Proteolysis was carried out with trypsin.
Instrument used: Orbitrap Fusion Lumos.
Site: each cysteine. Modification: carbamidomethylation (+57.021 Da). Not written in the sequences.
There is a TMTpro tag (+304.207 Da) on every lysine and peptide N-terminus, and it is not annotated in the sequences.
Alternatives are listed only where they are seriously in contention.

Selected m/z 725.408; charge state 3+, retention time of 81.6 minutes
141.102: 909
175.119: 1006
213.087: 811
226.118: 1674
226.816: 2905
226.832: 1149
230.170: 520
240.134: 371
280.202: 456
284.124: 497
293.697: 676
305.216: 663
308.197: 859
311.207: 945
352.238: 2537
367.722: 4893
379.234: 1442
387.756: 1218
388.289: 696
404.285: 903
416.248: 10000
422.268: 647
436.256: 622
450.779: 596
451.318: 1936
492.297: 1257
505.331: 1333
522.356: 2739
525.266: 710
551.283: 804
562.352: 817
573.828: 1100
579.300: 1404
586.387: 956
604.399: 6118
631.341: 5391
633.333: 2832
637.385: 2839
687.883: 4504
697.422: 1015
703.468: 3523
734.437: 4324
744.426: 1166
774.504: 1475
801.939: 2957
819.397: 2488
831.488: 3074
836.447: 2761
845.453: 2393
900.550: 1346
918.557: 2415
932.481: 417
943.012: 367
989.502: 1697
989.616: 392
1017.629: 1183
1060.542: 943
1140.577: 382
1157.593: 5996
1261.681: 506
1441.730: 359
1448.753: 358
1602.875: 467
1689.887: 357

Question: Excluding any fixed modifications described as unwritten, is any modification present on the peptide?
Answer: Negative.

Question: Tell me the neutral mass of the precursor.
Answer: Neutral mass: 2173.202 Da; formula: (m/z − 1.00728) × 3.

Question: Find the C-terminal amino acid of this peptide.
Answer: The residue is arginine (R).

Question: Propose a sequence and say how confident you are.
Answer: VTVVASGVPAGLGEPVFDR (99%)

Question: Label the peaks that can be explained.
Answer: 175.119 [y1], 226.118 [internal PAG], 284.124 [internal GEP], 305.216 [cleaved tag], 404.285 [b1], 505.331 [b2], 525.266 [internal PAGLGE], 579.300 [y11 2+], 586.387 [b3-H2O], 604.399 [b3], 633.333 [y5], 703.468 [b4], 774.504 [b5], 819.397 [y7], 900.550 [b7-H2O], 918.557 [b7], 932.481 [y8], 989.502 [y9], 1017.629 [b8], 1060.542 [y10], 1140.577 [y11-NH3], 1157.593 [y11]

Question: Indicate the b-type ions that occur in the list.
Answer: b1, b2, b3, b4, b5, b7 and b8.